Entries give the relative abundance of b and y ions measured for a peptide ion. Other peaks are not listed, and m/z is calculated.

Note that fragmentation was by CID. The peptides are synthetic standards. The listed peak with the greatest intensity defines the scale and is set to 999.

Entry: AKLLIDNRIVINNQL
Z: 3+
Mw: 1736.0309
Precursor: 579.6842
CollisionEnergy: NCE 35
mass: [200.139, 260.160, 270.199, 313.223, 327.713, 374.203, 426.307, 462.785, 485.296, 488.246, 519.327, 539.392, 542.317, 568.861, 599.831, 601.330, 625.403, 654.419, 656.373, 682.425, 700.399, 739.446, 768.461, 769.457, 803.475, 813.483, 833.504, 924.562, 969.584, 1037.647, 1136.715, 1249.799, 1363.842]
relInt: [9, 12, 3, 4, 4, 17, 16, 28, 3, 57, 91, 19, 20, 702, 3, 32, 360, 30, 9, 231, 16, 260, 2, 12, 999, 8, 2, 1, 1, 1, 3, 1, 1]
ion: ["b2", "y2", "b5^2+", "b3", "b6^2+", "y3", "b4", "b8^2+", "y8^2+", "y4", "b9^2+", "b5", "y9^2+", "b10^2+", "y10^2+", "y5", "b11^2+", "b6", "y11^2+", "b12^2+", "y6", "b13^2+", "b7", "y13^2+", "b14^2+", "y7", "y14^2+", "b8", "y8", "b9", "b10", "b11", "b12"]

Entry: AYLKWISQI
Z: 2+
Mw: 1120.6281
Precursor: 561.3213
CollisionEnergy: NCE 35
mass: [235.108, 238.647, 260.160, 347.193, 348.192, 388.229, 431.745, 444.271, 460.277, 476.287, 495.774, 525.803, 646.356, 662.366, 774.451, 775.450, 862.482, 887.535, 990.541, 1050.598]
relInt: [193, 1, 57, 454, 221, 17, 49, 34, 51, 86, 311, 43, 164, 40, 297, 999, 182, 340, 243, 1]
ion: ["b2", "b4^2+", "y2", "y3", "b3", "b6^2+", "b7^2+", "y7^2+", "y4", "b4", "b8^2+", "y8^2+", "y5", "b5", "y6", "b6", "b7", "y7", "b8", "y8"]

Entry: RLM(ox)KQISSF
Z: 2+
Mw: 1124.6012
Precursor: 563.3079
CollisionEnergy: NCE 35
mass: [166.086, 253.118, 270.192, 273.165, 337.194, 340.150, 355.198, 393.736, 417.228, 428.715, 437.252, 453.234, 480.768, 485.257, 545.323, 581.293, 673.381, 709.388, 786.465, 856.423, 873.497, 960.530, 969.507]
relInt: [103, 295, 91, 6, 37, 205, 9, 271, 529, 361, 263, 105, 536, 8, 999, 43, 384, 81, 850, 59, 219, 35, 24]
ion: ["y1", "y2", "b2", "b4^2+", "b5^2+", "y3", "y6^2+", "b6^2+", "b3", "y7^2+", "b7^2+", "y4", "b8^2+", "y8^2+", "b4", "y5", "b5", "y6", "b6", "y7", "b7", "b8", "y8"]

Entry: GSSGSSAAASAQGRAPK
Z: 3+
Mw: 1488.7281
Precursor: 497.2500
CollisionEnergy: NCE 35
mass: [145.061, 147.113, 158.105, 232.093, 236.156, 244.166, 264.666, 289.114, 315.203, 364.214, 376.146, 407.730, 443.249, 463.178, 471.304, 478.767, 514.286, 528.325, 534.215, 557.802, 588.274, 601.318, 605.253, 629.829, 656.384, 672.319, 673.345, 676.290, 716.861, 727.421, 763.322, 885.490, 1027.564]
relInt: [14, 1, 1, 6, 1, 4, 2, 8, 2, 3, 11, 16, 999, 18, 17, 59, 28, 2, 4, 72, 1, 81, 3, 295, 3, 14, 543, 3, 2, 1, 1, 1, 1]
ion: ["b2", "y1", "y3^2+", "b3", "y4^2+", "y2", "y5^2+", "b4", "y3", "y7^2+", "b5", "y8^2+", "y9^2+", "b6", "y4", "y10^2+", "y11^2+", "y5", "b7", "y12^2+", "b14^2+", "y13^2+", "b8", "y14^2+", "y6", "b16^2+", "y15^2+", "b9", "y16^2+", "y7", "b10", "y9", "y11"]